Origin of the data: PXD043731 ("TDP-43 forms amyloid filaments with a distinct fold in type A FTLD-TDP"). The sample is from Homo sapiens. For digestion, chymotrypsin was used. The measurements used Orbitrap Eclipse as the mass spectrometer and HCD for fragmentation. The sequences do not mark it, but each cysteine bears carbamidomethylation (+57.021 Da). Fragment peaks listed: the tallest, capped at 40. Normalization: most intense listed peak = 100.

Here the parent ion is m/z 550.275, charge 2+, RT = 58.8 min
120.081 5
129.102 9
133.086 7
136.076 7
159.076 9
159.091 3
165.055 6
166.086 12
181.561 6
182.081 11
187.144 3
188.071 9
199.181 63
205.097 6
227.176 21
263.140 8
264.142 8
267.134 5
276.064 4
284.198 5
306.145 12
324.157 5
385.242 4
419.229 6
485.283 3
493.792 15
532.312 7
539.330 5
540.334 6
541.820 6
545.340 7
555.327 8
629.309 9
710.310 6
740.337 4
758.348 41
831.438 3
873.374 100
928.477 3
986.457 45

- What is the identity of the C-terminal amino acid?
  Tyrosine, i.e. Y.

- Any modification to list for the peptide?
  No, none to report.

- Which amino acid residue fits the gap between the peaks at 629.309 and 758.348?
  The spacing of 129.039 matches glutamate (E), whose residue mass is 129.043.

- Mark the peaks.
  - y1 +Y, 182.08
- y5, 629.31
- y6 +E, 758.35
- y7 +D, 873.37
- y8 +L, 986.46
- b2 +IL, 227.18
- b7, 831.44
- y6-H2O, 740.34
- a2, 199.18
- internal-FG, 205.10
- immonium F, 120.08
- immonium Y, 136.08

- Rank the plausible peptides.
  ILDERFGSY
Match probability: 0.99
Alternatives: -

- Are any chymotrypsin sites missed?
  The number of missed sites is 2: after L2 and F6.

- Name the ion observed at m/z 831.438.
  Ion b7 is the peak at m/z 831.438: the first 7 residues (ILDERFG), charge 1+.